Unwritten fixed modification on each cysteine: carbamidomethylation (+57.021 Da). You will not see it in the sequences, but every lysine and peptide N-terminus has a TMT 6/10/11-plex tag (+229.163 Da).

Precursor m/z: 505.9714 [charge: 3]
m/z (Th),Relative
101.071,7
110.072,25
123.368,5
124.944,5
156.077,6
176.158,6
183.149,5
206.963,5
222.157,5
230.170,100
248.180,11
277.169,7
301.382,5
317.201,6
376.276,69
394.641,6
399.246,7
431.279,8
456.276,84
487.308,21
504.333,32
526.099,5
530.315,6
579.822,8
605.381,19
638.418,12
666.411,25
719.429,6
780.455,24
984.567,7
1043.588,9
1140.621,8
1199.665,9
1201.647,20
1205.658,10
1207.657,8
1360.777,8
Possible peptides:
#1 SRPLNNTQK, very strong, 99%
Calculated mass: 1514.8935 Da
Bond coverage: 6 of 8
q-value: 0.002
Organism: Homo sapiens
Measured neutral mass: 1514.892 Da
Termini: one end was not made by the enzyme
Matched peaks: imm Q = 101.071, cleaved tag = 230.170, b3-NH3^2+ = 277.169, b1 = 317.201, y1 = 376.276, b5^2+ = 399.246, b6^2+ = 456.276, y2-NH3 = 487.308, y2 = 504.333, y3 = 605.381, b4-NH3 = 666.411, y4 = 719.429, b5-NH3 = 780.455, y7 = 1043.588, b8 = 1140.621

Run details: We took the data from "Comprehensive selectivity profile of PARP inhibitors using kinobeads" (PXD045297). The sample derives from Homo sapiens. Conditions of this sample: material: lysate mix of HEK293, K-562, HepG2 cells and placenta; method: kinobeads pull-down, TMT labelled. The enzyme used for digestion was trypsin.